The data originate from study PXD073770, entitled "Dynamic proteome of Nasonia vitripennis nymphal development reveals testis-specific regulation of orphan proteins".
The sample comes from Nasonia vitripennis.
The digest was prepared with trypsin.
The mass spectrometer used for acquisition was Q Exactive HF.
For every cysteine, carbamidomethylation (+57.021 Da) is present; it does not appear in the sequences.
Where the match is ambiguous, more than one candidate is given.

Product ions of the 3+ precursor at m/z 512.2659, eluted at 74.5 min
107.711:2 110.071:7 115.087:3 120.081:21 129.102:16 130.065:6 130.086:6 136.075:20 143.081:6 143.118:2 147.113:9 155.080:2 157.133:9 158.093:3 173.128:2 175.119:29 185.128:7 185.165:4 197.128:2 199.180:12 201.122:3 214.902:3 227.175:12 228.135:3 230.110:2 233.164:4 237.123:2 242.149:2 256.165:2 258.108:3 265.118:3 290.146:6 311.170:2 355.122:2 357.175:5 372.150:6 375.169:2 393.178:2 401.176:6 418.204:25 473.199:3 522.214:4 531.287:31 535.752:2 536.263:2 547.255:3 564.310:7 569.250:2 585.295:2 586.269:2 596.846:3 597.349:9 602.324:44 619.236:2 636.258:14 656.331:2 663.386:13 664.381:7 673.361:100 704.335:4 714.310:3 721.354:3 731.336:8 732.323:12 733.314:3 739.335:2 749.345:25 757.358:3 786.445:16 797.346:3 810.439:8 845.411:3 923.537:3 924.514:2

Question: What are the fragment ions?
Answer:
mz,ion
175.119,y1+ +R
290.146,y2+ +D
418.204,y3+ +Q
531.287,y4+ +L
602.324,y5+ +A
673.361,y6+ +A
786.445,y7+ +L
265.118,b2+ +YT
393.178,b3+ +Q
522.214,b4+ +E
636.258,b5+ +N
749.345,b6+ +L
158.093,y1-NH3+
401.176,y3-NH3+
585.295,y5-NH3+
656.331,y6-NH3+
375.169,b3-H2O+
619.236,b5-NH3+
731.336,b6-H2O+
732.323,b6-NH3+
237.123,a2+
721.354,a6+
115.087,int AA-CO
143.081,int AA
157.133,int LA-CO
185.128,int LA
199.180,int LL-CO
227.175,int LL
228.135,int NL
242.149,int LQ
256.165,int LAA
258.108,int QE
357.175,int ENL
372.150,int QEN
473.199,int TQEN
136.075,imm. Y

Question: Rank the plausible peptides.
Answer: {"YTQENLLAALQDR": "99%"}

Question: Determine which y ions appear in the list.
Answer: y1, y2, y3, y4, y5, y6 and y7.

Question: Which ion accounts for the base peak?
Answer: Ion y6+ is the peak at m/z 673.361: the last 6 residues (AALQDR), charge 1+.